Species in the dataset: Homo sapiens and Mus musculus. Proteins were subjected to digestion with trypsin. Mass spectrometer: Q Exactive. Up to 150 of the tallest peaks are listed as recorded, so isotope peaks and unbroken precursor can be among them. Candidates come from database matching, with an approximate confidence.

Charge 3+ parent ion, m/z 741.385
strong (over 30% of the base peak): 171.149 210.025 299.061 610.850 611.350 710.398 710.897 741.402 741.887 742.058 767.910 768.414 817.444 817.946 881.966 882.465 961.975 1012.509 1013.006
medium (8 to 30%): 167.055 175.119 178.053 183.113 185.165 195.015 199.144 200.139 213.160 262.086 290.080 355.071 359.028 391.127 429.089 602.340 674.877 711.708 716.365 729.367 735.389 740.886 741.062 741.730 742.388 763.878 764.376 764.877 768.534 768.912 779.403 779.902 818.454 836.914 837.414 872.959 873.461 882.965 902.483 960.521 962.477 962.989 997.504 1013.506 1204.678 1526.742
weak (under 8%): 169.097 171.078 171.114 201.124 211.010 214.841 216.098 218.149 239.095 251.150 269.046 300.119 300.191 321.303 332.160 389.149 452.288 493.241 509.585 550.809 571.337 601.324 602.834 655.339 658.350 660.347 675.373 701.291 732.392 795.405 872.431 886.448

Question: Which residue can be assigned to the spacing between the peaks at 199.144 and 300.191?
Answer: Taking the difference yields 101.047, in agreement with threonine (T), residue mass 101.048.

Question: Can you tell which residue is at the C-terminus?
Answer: R (arginine).

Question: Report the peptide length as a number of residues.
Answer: 19 residues long.

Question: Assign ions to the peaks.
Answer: {"175.119": "y1 +R", "571.337": "y4 +PLW", "610.850": "y10++", "674.877": "y11++ +Q", "710.398": "y12++ +A", "767.910": "y13++ +D", "817.444": "y14++ +V", "881.966": "y15++ +E", "961.975": "y16++ +C[+57.0215]", "1012.509": "y17++ +T", "199.144": "b2 +VV", "300.191": "b3 +T", "602.340": "y10-NH3++", "872.959": "y15-H2O++", "873.461": "y15-NH3++", "171.149": "a2", "735.389": "parent-H2O+++", "171.114": "LG internal", "183.113": "VT-H2O internal", "201.124": "VT internal", "262.086": "TC[+57.0215] internal", "290.080": "C[+57.0215]E internal", "389.149": "C[+57.0215]EV internal", "391.127": "TC[+57.0215]E internal", "611.350": "y10++ 13C", "675.373": "y11++ 13C", "710.897": "y12++ 13C", "768.414": "y13++ 13C", "768.912": "y13++ 13C2", "817.946": "y14++ 13C", "818.454": "y14++ 13C2", "882.465": "y15++ 13C", "882.965": "y15++ 13C2", "962.477": "y16++ 13C", "1013.006": "y17++ 13C", "1013.506": "y17++ 13C2"}

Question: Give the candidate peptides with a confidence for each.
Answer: {"VVTC[+57.0215]EVDAQPPELGRPLWR": "very high"}

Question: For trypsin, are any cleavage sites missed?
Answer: Missed sites: 0.

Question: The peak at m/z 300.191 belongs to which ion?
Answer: Peak m/z 300.191 -> b3: the first 3 residues (VVT), charge 1+.

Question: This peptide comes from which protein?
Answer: Catechol O-methyltransferase domain-containing protein 1 (COMTD1, Q86VU5, Homo sapiens), residues 130 to 148.

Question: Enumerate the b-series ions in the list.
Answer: b2 and b3.